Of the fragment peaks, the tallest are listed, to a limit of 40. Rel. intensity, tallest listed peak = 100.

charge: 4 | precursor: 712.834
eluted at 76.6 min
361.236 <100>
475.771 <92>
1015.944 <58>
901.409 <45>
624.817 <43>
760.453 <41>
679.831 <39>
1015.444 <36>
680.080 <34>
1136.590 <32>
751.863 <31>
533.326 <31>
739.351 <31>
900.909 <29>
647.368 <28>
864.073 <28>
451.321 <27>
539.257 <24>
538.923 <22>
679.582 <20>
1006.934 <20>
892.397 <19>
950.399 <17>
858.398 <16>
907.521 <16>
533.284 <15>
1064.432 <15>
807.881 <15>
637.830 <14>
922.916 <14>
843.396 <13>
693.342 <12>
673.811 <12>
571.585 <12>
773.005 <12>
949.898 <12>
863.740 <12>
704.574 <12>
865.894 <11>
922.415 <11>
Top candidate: [TMTpro]-IDNLFNDHNDNS[Phospho]DNDNRK[TMTpro] (prob. 99%)
Elemental formula: C102[13C]14H181N32[15N]4O45P
Calculated mass: 2847.3070 Da
Protein match: Cell cycle associated protein, putative (PF3D7_1220300, Q8I5L0)
Order not fixed by the main ion series: I1-D2, N6-D7, H8-D10, N11-S12, N14-D15, N16-R17
Fragment annotation: [(361.236, "y3++"), (451.321, "y1+"), (475.771, "y5++"), (533.284, "y6++"), (533.326, "b2+"), (571.585, "y11+++"), (624.817, "y8-H3PO4++"), (647.368, "b3+"), (673.811, "y8++"), (739.351, "y10-H3PO4++"), (751.863, "b10++"), (760.453, "b4+"), (807.881, "y11-H3PO4++"), (843.396, "b12-H3PO4++"), (900.909, "b13-H3PO4++"), (901.409, "b13-H3PO4++ iso1"), (907.521, "b5+"), (922.415, "y13-H3PO4++"), (922.916, "y13-H3PO4++ iso1"), (949.898, "b13++"), (950.399, "b13++ iso1"), (1015.444, "b15-H3PO4++"), (1015.944, "b15-H3PO4++ iso1"), (1064.432, "b15++"), (1136.590, "b7+")]

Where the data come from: In terms of species, the sample is from Plasmodium falciparum 3D7. Sample details: strain: 3D7; material: schizonts; treatment: compound 2 for 2 h then washout for 15 min; extract: phosphopeptides (SMOAC TiO2 and Fe-NTA), high pH reversed-phase fraction; tmt mix: PKG-GFP control, pkg T695A and pkg T695E lines (rapamycin treated), 3 biological x 2 technical replicates; fraction: 4. Digestion was done with trypsin. Fragmentation by CID; spectra measured on Orbitrap Eclipse.